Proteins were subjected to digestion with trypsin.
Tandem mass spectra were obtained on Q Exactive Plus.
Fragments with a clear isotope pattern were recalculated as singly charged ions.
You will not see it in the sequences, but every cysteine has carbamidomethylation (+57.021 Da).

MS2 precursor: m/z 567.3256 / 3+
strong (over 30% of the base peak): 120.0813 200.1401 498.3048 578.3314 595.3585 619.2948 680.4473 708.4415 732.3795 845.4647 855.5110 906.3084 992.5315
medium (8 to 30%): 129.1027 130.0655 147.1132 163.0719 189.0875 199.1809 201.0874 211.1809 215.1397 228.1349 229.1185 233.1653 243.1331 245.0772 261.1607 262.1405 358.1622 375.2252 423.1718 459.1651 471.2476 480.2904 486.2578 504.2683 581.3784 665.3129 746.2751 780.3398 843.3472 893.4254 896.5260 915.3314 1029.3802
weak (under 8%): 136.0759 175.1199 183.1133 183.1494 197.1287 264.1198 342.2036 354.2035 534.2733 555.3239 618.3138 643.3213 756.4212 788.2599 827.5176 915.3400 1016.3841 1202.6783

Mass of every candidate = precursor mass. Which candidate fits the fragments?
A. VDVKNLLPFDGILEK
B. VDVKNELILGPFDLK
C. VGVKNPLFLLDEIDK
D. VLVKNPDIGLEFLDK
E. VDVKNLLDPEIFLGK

Candidate C: VGVKNPLFLLDEIDK. Matching the b and y ions to the spectrum gives 1 for A, 2 for B, 13 for C, 3 for D and 1 for E.

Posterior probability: 99%
Peak annotations: 147.1132: y1, 262.1405: y2, 375.2252: y3, 504.2683: y4, 619.2948: y5, 732.3795: y6, 845.4647: y7, 992.5315: y8, 1202.6783: y10, 498.3048: b5, 595.3585: b6, 708.4415: b7, 855.5110: b8, 486.2578: y4-H2O, 480.2904: b5-H2O, 578.3314: b6-NH3, 129.1027: a2, 680.4473: a7, 827.5176: a8, 215.1397: internal EI-CO, 229.1185: internal LD, 233.1653: internal LF-CO, 243.1331: internal EI, 245.0772: internal DE, 261.1607: internal LF, 342.2036: internal LLD, 358.1622: internal LDE, 471.2476: internal LLDE, 120.0813: F immonium